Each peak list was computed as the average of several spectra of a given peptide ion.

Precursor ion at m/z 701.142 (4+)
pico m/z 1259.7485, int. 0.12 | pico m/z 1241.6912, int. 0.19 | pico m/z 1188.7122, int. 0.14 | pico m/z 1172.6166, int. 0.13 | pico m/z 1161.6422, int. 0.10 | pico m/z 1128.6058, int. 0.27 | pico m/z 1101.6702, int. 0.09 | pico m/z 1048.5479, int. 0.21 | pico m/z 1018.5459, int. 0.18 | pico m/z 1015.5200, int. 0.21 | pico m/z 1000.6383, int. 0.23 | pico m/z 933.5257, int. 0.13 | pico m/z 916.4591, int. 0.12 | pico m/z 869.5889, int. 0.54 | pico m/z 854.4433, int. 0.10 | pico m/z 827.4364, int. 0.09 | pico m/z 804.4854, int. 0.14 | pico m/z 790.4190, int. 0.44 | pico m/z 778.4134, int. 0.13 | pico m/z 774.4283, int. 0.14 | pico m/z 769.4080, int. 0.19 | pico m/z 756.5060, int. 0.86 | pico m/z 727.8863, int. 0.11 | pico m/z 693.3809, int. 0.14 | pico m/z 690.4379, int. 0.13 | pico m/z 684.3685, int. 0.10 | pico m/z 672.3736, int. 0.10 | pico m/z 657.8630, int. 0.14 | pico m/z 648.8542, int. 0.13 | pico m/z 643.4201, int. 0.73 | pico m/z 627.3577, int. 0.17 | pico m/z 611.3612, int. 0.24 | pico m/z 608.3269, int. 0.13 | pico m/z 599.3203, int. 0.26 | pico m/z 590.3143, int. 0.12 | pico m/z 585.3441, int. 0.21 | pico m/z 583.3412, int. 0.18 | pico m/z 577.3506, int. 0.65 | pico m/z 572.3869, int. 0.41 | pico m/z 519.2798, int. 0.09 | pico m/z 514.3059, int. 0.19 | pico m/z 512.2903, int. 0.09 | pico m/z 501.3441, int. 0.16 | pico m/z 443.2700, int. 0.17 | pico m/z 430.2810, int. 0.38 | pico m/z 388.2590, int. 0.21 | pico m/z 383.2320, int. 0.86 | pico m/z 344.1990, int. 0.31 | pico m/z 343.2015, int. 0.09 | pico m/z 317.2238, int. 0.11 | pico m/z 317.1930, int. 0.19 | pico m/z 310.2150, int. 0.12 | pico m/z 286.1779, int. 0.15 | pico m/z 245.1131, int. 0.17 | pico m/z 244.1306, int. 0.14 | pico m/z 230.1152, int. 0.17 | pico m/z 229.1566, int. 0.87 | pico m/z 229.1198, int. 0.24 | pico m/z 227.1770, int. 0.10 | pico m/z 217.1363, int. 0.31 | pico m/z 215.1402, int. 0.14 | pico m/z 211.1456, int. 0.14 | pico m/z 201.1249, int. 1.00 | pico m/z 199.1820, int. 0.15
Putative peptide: DLPFVVAAGKN[Deamidated]GATTVASTMIIAALAGIK (prob. 90%)
Modified residues: deamidation on N11
Elemental formula: C126H213N31O38S
Bond coverage: 12 of 28
Protein: Pseudouridine-5'-phosphate glycosidase (psuG, P33025)
Position in protein: 98-126
Protein's organism: Escherichia coli
Residues whose order the peaks leave open: D1-L2, P3-V16, G27-K29
Ions assigned: 201.12 = a2, 229.12 = b2, 230.12 = int. GAT, 317.22 = y3, 344.20 = int. PFV, 388.26 = y4, 443.27 = int. PFVV, 501.34 = y5, 514.31 = int. PFVVA, 572.39 = y6, 585.34 = int. PFVVAA, 643.42 = y7, 756.51 = y8, 869.59 = y9, 1000.64 = y10, 1101.67 = y11, 1188.71 = y12, 1259.75 = y13

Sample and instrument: The biological source of the sample is Escherichia coli. Peptide fragmentation: HCD.